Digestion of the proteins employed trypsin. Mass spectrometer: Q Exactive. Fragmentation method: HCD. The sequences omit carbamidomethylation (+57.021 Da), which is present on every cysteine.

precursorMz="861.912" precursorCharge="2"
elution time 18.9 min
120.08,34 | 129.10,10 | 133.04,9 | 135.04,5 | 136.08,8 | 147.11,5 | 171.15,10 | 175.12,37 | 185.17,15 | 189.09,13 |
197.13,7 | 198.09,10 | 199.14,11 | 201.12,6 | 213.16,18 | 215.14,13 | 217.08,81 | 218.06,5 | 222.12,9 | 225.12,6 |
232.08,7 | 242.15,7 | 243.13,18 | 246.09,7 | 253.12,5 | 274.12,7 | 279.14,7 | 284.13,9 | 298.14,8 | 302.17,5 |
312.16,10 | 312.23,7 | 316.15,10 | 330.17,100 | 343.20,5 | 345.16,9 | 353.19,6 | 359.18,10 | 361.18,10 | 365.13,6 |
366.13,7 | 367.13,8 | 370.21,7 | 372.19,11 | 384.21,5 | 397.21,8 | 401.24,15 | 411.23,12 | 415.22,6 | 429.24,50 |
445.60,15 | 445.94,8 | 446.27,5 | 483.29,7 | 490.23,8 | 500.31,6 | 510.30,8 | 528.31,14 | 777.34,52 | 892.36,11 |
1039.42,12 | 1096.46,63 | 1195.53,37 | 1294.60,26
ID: SELVVVGFDGTEEADR
Conf.: 99%
Intensity explained: 71% | Backbone bonds with an ion: 10 of 15 | Order not shown by the fragments: S1-E2, G7-F8, G10-E12, A14-D15
What each peak is: imm. F = 120.08; VV-CO internal = 171.15; y(1) = 175.12; LV-CO internal = 185.17; a(2) = 189.09; VV internal = 199.14; LV internal = 213.16; EL-CO internal = 215.14; b(2) = 217.08; EL-H2O internal = 225.12; EL internal = 243.13; a(3) = 302.17; b(3)-H2O = 312.16; LVV internal = 312.23; b(3) = 330.17; y(3) = 361.18; a(4) = 401.24; b(4)-H2O = 411.23; b(4) = 429.24; y(4) = 490.23; a(5) = 500.31; b(5)-H2O = 510.30; b(5) = 528.31; y(7) = 777.34; y(8) = 892.36; y(10) = 1096.46; y(11) = 1195.53; y(12) = 1294.60